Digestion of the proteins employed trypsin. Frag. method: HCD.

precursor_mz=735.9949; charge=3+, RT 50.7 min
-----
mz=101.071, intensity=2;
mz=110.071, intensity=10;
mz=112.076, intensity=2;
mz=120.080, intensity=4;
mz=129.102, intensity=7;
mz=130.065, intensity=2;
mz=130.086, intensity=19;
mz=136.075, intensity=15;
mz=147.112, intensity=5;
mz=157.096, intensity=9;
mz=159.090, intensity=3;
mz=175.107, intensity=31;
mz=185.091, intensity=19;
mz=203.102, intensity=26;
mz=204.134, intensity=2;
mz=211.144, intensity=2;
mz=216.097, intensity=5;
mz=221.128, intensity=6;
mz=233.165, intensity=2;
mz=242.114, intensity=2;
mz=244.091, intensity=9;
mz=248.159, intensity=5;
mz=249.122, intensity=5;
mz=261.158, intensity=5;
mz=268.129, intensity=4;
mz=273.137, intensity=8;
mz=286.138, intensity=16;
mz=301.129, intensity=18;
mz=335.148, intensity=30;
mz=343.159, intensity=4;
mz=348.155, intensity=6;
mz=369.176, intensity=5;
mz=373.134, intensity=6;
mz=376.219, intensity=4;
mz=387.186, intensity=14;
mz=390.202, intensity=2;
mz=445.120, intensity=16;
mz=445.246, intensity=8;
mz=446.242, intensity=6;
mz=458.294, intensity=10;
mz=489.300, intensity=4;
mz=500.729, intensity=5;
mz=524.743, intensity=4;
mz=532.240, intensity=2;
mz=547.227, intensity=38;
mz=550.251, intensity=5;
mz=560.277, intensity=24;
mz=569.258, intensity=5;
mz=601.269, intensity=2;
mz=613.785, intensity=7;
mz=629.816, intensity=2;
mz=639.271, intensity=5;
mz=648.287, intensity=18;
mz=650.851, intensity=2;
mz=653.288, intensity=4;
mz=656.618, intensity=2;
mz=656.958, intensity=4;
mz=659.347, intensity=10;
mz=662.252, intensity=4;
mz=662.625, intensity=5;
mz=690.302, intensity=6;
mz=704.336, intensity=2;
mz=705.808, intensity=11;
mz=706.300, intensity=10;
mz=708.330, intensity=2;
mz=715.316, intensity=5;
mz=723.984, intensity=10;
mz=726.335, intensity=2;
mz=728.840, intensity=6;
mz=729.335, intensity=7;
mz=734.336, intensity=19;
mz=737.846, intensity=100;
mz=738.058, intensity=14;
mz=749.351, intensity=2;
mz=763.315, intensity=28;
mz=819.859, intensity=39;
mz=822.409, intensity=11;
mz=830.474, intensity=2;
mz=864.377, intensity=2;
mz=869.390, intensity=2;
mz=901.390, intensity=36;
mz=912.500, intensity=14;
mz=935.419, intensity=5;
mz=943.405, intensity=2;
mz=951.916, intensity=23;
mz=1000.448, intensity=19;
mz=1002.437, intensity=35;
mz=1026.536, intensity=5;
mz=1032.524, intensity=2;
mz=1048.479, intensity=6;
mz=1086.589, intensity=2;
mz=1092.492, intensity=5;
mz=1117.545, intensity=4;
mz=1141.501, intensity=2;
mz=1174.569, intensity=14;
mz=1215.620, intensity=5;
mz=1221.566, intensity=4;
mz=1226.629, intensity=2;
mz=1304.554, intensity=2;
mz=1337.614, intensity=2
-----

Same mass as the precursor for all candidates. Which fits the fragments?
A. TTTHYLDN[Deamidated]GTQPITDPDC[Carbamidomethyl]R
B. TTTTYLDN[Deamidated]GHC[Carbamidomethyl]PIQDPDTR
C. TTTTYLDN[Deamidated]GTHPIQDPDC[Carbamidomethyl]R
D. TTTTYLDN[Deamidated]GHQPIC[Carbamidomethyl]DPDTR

TTTTYLDN[Deamidated]GTHPIQDPDC[Carbamidomethyl]R, choice C. The b and y ion matches total 7 for A, 8 for B, 14 for C and 8 for D.

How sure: firm, 98%
Peak annotations: 101.071 -> imm Q, 110.071 -> imm H, 136.075 -> imm Y, 175.107 -> a2, 185.091 -> b2-H2O, 203.102 -> b2, 211.144 -> internal PI, 216.097 -> internal QD-CO, 244.091 -> internal QD, 286.138 -> b3-H2O, 335.148 -> y2, 387.186 -> b4-H2O, 500.729 -> y8²⁺, 547.227 -> y4, 550.251 -> b5-H2O, 569.258 -> y9²⁺, 648.287 -> y11²⁺, 662.252 -> y5, 705.808 -> y12²⁺, 763.315 -> y13²⁺, 819.859 -> y14²⁺, 901.390 -> y15²⁺, 943.405 -> y16-NH3²⁺, 951.916 -> y16²⁺, 1000.448 -> y8, 1002.437 -> y17²⁺